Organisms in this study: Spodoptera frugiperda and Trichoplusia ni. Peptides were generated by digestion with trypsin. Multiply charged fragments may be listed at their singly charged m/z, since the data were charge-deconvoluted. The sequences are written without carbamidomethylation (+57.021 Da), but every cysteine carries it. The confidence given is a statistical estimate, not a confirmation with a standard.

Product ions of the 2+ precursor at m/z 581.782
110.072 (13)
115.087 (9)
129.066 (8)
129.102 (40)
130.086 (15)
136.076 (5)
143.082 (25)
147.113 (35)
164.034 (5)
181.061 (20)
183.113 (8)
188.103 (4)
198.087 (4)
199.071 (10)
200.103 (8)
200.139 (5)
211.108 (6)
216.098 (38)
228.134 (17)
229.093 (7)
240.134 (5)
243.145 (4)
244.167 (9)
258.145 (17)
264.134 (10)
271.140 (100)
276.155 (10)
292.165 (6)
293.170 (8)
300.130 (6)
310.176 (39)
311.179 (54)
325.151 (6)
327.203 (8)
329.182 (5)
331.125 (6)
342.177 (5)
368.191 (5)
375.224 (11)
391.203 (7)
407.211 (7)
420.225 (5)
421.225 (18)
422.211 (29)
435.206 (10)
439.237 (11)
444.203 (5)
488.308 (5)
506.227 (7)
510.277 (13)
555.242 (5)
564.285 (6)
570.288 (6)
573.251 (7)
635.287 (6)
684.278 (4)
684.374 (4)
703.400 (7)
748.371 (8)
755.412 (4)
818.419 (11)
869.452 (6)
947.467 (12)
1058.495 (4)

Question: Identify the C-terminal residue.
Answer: K (lysine).

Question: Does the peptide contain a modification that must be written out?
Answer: No, none.

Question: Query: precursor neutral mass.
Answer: By the relation M = (m/z − 1.00728) × 2, M is 1161.549 Da.

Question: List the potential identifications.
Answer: SQEDTNLVEK
Match confidence: secure, 99%

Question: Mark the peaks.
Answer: [(129.102, "y1-H2O"), (216.098, "b2"), (147.113, "y1"), (258.145, "y2-H2O"), (130.086, "y1-NH3"), (947.467, "y8"), (375.224, "y3"), (818.419, "y7"), (199.071, "b2-NH3"), (276.155, "y2"), (327.203, "int NLV"), (703.400, "y6"), (331.125, "int DTN"), (329.182, "int TNL"), (488.308, "y4"), (1058.495, "y9-NH3"), (188.103, "a2"), (198.087, "b2-H2O")]

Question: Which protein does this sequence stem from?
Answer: Venom dipeptidyl peptidase 4 (LOC118273300, A0A9R0DQR8, Spodoptera frugiperda), residues 279 to 288; it is shared, with other genes numbering 1.

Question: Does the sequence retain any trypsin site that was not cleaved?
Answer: No site was missed.

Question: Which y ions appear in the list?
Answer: y1, y2, y3, y4, y6, y7 and y8.

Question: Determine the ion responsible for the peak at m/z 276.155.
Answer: At m/z 276.155 the ion is y2, which denotes the last 2 residues (EK), charge 1+.